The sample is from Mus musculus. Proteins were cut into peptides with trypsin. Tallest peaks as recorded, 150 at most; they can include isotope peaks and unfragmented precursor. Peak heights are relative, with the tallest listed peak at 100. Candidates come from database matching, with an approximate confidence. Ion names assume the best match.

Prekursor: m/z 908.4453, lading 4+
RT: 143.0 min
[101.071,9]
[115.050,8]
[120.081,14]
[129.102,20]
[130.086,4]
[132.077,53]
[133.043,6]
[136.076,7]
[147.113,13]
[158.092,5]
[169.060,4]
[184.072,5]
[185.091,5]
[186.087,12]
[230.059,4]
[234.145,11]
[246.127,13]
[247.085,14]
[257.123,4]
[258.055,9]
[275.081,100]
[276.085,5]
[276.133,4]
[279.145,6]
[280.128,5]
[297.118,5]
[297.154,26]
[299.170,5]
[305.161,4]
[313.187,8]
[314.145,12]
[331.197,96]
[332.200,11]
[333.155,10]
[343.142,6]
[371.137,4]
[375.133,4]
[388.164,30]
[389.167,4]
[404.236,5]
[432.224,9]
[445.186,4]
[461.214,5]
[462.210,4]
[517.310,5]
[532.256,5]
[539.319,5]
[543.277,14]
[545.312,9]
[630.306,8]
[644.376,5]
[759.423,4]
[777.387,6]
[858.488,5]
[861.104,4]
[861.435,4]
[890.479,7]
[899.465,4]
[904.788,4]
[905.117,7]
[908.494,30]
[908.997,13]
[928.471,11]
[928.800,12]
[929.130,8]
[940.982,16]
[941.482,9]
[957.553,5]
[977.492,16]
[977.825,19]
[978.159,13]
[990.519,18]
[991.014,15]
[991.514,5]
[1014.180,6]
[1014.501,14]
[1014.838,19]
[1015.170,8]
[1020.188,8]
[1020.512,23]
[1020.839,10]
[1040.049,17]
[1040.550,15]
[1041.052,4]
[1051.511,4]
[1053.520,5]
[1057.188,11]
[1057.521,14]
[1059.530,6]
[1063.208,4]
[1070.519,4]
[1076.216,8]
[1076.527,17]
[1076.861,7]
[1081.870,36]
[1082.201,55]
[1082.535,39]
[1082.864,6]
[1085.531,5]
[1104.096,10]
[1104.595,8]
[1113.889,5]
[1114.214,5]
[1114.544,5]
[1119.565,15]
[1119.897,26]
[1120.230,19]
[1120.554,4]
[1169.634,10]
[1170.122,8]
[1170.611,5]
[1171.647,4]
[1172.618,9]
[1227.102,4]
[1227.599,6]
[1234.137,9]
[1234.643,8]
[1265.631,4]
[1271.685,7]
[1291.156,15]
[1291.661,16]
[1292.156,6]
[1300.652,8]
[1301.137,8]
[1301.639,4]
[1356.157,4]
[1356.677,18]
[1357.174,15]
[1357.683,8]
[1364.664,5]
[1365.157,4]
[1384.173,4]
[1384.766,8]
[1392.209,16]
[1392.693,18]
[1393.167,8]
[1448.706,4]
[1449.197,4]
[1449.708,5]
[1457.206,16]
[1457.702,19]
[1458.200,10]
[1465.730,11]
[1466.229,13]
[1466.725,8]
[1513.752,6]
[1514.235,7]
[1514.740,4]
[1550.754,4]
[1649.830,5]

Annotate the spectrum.
- 101.071: immonium Q
- 120.081: immonium F
- 129.102: y1-H2O
- 130.086: y1-NH3
- 133.043: immonium C(cam)
- 147.113: y1
- 158.092: internal GQ-CO
- 185.091: internal SP
- 186.087: internal GQ
- 234.145: y2
- 247.085: a2
- 257.123: internal QQ
- 258.055: b2-NH3
- 275.081: b2
- 276.085: b2 iso1
- 276.133: internal QF
- 299.170: internal IGQ
- 313.187: y3-H2O
- 314.145: internal GQQ
- 331.197: y3
- 332.200: y3 iso1
- 371.137: b3-NH3
- 375.133: internal MNE
- 388.164: b3
- 389.167: b3 iso1
- 445.186: b4
- 461.214: internal GQQF
- 543.277: y5
- 630.306: y6
- 861.104: y22+++
- 861.435: y22+++ iso1
- 904.788: y23+++
- 905.117: y23+++ iso1
- 928.471: y24+++
- 928.800: y24+++ iso1
- 929.130: y24+++ iso2
- 940.982: y16++
- 941.482: y16++ iso1
- 977.492: y25+++
- 977.825: y25+++ iso1
- 978.159: y25+++ iso2
- 990.519: y17++
- 991.014: y17++ iso1
- 991.514: y17++ iso2
- 1040.049: y18++
- 1040.550: y18++ iso1
- 1041.052: y18++ iso2
- 1081.870: y28+++
- 1082.201: y28+++ iso1
- 1082.535: y28+++ iso2
- 1082.864: y28+++ iso3
- 1104.096: y19++
- 1104.595: y19++ iso1
- 1119.565: y29+++
- 1119.897: y29+++ iso1
- 1120.230: y29+++ iso2
- 1234.137: y21++
- 1234.643: y21++ iso1
- 1291.156: y22++
- 1291.661: y22++ iso1
- 1292.156: y22++ iso2
- 1356.677: y23++
- 1357.174: y23++ iso1
- 1357.683: y23++ iso2
- 1392.209: y24++
- 1457.206: y25-NH3++
- 1457.702: y25-NH3++ iso1
- 1458.200: y25-NH3++ iso2
- 1465.730: y25++
- 1466.229: y25++ iso1
- 1466.725: y25++ iso2

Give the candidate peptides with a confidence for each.
* NC(cam)IGQQFAMNEMKVVTALC(cam)LLRFEFSPDPSK (99%)